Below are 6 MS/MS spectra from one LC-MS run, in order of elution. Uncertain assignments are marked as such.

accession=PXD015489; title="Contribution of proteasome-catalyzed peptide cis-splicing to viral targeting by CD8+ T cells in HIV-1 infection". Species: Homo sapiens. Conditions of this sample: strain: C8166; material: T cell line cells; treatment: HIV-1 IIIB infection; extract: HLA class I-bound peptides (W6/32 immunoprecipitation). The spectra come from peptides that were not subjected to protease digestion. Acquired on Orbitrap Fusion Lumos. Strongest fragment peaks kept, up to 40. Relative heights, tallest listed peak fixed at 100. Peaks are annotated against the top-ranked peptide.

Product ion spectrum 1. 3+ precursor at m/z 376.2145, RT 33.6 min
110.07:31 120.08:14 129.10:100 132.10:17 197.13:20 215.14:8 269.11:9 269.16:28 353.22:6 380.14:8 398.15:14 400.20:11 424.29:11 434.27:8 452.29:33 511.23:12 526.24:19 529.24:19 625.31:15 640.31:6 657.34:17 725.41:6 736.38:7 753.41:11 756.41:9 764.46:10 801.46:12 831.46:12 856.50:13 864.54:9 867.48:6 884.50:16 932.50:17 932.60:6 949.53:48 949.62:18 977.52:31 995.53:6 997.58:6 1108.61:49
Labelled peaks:
ion	m/z
y1 +L	132.10
y2 +H	269.16
y3 +M	400.20
y4 +E	529.24
y5 +K	657.34
y6 +V	756.41
y7 +K	884.50
y8 +L	997.58
b8	995.53
y4-H2O	511.23
y5-NH3	640.31
y7-NH3	867.48
b3-H2O	353.22
b4-H2O	452.29
b8-H2O	977.52
a2	215.14
int(EMH-H2O)	380.14
int(EMH)	398.15
int(KEMH)	526.24
imm(H)	110.07
Likeliest peptide: ELKVKEMHL - 99%
Error: +0.0 ppm
Bonds covered: 8 of 8
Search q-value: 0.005
Measured neutral mass: 1125.622 Da

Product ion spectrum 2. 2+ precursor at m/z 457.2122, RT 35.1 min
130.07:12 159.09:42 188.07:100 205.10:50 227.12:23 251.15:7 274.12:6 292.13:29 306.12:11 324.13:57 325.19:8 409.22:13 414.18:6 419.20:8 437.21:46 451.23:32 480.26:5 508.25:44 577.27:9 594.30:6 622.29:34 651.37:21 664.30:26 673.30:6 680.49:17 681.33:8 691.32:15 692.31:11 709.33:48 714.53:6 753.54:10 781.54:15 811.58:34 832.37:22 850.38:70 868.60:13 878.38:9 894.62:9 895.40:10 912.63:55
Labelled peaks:
ion	m/z
y1 +W	205.10
y2 +S	292.13
b3 +ADH	324.13
b4 +L	437.21
b5 +A	508.25
b6 +N	622.29
b7 +S	709.33
y2-H2O	274.12
b3-H2O	306.12
b4-H2O	419.20
b7-H2O	691.32
b7-NH3	692.31
a4	409.22
a5	480.26
a6	594.30
a7	681.33
int(HL)	251.15
imm(W)	159.09
Likeliest peptide: ADHLANSW - 99%
Error: +0.9 ppm
Bonds covered: 5 of 7
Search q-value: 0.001
Measured neutral mass: 912.410 Da

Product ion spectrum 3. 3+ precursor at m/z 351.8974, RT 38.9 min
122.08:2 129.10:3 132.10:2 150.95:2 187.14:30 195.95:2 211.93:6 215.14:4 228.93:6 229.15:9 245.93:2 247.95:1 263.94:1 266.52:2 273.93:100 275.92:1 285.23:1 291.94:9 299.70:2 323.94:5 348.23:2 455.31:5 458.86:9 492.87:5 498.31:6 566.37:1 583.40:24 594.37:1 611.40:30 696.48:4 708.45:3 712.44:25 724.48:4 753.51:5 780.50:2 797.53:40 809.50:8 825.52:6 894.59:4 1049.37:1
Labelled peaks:
ion	m/z
y1 +L	132.10
y2 +P	229.15
b5	611.40
b6 +I	724.48
b7 +T	825.52
b5-NH3	594.37
a5	583.40
a6	696.48
a7	797.53
Likeliest peptide: KTPRKITPL - 80%
Measured neutral mass: 1052.670 Da

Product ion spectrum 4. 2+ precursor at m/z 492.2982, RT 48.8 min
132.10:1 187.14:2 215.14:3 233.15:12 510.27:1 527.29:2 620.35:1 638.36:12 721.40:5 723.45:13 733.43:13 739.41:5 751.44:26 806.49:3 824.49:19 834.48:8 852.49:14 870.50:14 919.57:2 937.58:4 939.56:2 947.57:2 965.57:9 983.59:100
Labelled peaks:
ion	m/z
y1 +L	132.10
y2 +T	233.15
b4	510.27
b5 +K	638.36
b6 +I	751.44
b7 +T	852.49
y2-H2O	215.14
b5-H2O	620.35
b6-H2O	733.43
b7-H2O	834.48
a6	723.45
a7	824.49
parent	983.59
Likeliest peptide: (-17.03)-QLREKITL - 90%
Error: +0.7 ppm
Bonds covered: 4 of 7
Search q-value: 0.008
Measured neutral mass: 982.582 Da

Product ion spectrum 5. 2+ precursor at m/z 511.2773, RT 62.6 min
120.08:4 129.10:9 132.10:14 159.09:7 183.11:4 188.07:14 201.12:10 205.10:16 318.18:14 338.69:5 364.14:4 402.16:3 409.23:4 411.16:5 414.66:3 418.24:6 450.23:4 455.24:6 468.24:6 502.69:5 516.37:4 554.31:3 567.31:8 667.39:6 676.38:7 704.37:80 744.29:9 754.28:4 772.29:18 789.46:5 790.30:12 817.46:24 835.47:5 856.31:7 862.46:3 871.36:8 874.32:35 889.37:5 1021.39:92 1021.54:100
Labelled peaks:
ion	m/z
y1 +W	205.10
y2 +L	318.18
y3 +H	455.24
y4 +V	554.31
y5 +L	667.39
b4	468.24
b5 +V	567.31
b6 +H	704.37
b7 +L	817.46
b7^2+	409.23
b4-H2O	450.23
a6	676.38
a7	789.46
parent	1021.54
imm(W)	159.09
Likeliest peptide: (-17.03)-QDKLVHLW - 95%
Error: +0.8 ppm
Bonds covered: 5 of 7
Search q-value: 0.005
Measured neutral mass: 1020.540 Da

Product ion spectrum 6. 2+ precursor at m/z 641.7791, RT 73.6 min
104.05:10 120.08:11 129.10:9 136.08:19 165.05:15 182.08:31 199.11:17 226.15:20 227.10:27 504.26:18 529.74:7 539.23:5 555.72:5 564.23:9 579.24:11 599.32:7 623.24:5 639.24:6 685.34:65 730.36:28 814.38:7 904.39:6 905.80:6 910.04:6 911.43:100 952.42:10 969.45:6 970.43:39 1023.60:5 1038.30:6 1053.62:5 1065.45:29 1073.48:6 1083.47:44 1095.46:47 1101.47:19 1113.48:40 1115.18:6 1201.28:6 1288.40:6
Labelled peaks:
ion	m/z
y1 +Y	182.08
y5	685.34
y6 +E	814.38
y7 +P	911.43
b8	970.43
b9 +M	1101.47
b8-H2O	952.42
b9-H2O	1083.47
a9	1073.48
int(PE-CO)	199.11
int(PK)	226.15
int(PE)	227.10
int(PKFM)	504.26
int(PEPKF)	599.32
int(PEPKFM)	730.36
imm(M)	104.05
imm(F)	120.08
imm(Y)	136.08
Likeliest peptide: (-17.03)-QEMPEPKFMY - 99%
Error: +2.1 ppm
Bonds covered: 5 of 9
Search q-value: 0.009
Measured neutral mass: 1281.544 Da